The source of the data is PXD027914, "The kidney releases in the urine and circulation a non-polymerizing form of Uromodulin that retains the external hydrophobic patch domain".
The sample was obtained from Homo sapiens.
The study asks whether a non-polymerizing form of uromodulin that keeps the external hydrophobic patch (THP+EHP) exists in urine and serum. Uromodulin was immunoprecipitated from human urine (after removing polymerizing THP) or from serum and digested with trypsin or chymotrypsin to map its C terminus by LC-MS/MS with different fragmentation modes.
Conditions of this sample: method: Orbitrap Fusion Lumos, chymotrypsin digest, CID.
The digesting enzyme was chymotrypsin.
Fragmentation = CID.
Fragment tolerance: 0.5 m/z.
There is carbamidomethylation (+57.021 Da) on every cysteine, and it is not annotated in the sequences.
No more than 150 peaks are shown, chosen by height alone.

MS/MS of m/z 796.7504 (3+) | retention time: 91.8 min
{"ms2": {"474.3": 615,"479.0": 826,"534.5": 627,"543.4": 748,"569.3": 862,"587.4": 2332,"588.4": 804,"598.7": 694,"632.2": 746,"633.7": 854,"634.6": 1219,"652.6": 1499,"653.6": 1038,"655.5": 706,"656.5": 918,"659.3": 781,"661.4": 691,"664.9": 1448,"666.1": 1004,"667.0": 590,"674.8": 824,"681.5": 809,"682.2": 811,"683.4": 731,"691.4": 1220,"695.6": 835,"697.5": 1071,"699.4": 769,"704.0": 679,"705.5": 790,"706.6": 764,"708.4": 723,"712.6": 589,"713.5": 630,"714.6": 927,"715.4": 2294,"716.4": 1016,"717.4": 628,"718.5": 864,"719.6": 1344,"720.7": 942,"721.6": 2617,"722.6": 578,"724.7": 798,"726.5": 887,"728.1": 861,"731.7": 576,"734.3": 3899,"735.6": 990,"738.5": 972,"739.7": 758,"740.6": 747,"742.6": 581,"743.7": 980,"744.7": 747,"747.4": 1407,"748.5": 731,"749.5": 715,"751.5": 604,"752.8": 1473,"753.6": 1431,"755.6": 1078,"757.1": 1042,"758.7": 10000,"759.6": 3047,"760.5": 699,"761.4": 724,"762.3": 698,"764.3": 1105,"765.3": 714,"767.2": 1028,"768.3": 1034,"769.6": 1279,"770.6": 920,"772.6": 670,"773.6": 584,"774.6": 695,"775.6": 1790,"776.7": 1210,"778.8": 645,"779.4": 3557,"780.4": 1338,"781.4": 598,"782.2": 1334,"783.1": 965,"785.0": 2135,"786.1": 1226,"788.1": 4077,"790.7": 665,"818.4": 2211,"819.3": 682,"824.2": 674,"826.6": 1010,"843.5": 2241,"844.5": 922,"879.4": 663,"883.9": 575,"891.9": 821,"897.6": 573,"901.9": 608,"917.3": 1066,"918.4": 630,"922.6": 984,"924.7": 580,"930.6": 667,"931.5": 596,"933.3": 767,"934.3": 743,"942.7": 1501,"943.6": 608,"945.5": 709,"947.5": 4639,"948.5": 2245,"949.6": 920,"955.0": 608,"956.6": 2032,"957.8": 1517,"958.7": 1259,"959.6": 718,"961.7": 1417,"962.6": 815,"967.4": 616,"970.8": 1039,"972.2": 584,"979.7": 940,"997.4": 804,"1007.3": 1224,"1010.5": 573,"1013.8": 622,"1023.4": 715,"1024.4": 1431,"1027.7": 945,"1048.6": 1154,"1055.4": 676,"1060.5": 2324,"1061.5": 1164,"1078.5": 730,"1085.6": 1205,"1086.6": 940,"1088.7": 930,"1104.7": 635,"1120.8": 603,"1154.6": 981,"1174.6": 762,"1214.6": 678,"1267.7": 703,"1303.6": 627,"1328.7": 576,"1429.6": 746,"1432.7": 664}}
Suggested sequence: N(deam)TTRASSVEINEEIQKRIEGL (confidence 0.95)
Modified residues: deamidation on N1
Formula: C99H170N30O38
Monoisotopic mass: 2387.2292 Da
Organism: Homo sapiens
Residues whose order the peaks leave open: T2-A5, S6-V8, I18-E19, G20-L21
Fragment ions: y8^2 479.0; y5-H2O 569.3; y5 587.4; y5 iso1 588.4; b12^2 652.6; y11^2 664.9; y6-H2O 697.5; y6 715.4; y6 iso1 716.4; y12^2 721.6; b19^3 734.3; y20^3 758.7; b8 818.4; b8 iso1 819.3; y7 843.5; y7 iso1 844.5; y16^2 922.6; b9 947.5; b9 iso1 948.5; y8 956.6; b17^2 979.7; b10 1060.5; b10 iso1 1061.5; y9 1085.6; b11 1174.6; y10 1214.6; b12 1303.6; y11 1328.7; b13 1432.7